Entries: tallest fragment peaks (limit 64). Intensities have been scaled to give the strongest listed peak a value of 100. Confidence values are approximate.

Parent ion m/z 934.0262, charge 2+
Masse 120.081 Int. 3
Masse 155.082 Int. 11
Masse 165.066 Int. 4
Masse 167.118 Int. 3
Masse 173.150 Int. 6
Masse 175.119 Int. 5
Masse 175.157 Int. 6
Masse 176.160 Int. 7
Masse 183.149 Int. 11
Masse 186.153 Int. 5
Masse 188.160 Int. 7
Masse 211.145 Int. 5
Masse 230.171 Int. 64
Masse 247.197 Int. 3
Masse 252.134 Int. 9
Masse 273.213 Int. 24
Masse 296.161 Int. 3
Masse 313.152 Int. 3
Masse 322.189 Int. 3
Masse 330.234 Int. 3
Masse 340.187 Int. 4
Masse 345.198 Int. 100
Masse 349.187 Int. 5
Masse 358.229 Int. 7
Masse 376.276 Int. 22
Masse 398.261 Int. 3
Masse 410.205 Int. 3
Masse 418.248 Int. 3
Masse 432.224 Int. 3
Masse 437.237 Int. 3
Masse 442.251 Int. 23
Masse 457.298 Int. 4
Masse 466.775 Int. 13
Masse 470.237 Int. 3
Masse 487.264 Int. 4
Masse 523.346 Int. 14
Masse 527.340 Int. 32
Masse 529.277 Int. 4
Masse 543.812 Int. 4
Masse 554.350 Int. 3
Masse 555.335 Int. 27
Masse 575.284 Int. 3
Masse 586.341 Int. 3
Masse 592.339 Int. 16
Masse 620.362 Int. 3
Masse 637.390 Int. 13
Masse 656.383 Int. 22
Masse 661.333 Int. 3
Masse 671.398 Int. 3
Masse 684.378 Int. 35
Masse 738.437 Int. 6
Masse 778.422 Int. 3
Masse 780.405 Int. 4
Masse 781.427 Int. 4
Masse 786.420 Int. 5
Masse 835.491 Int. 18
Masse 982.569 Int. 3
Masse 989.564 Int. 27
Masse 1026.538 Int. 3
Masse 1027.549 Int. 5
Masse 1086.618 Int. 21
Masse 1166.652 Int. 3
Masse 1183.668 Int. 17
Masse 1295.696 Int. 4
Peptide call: (+229.16)-DPIEPPGPPTNFK(+229.16), 99%
Mods: a TMT 6/10/11-plex tag on the N-terminus and a TMT 6/10/11-plex tag on K13
Theoretical neutral mass: 1866.0293 Da
Share of listed intensity explained: 79%
Cleavages seen: 12 of 12
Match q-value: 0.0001
Labelled peaks:
376.276,y1 +K(+229.16)
523.346,y2 +F
637.390,y3 +N
738.437,y4 +T
835.491,y5 +P
466.775,y6++ +P
989.564,y7 +G
1086.618,y8 +P
543.812,y8++
1183.668,y9 +P
592.339,y9++
345.198,b1 +(+229.16)-D
442.251,b2 +P
555.335,b3 +I
684.378,b4 +E
781.427,b5 +P
620.362,y3-NH3
1166.652,y9-NH3
1295.696,y10-NH3
527.340,a3
656.383,a4
155.082,internal PG
183.149,internal PI-CO
211.145,internal PI
252.134,internal PPG
296.161,internal PPT
313.152,internal PTN
340.187,internal PIE
349.187,internal PPGP
410.205,internal PPTN
437.237,internal PIEP
120.081,F immonium
230.171,cleaved tag

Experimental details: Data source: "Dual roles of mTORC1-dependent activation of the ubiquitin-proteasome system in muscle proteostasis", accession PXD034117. The sample was obtained from Mus musculus. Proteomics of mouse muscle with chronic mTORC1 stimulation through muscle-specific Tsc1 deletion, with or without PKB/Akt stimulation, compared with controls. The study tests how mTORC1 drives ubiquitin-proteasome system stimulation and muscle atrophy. Experimental condition: material: skeletal muscle. For digestion, trypsin was used. Spectra from Q Exactive HF.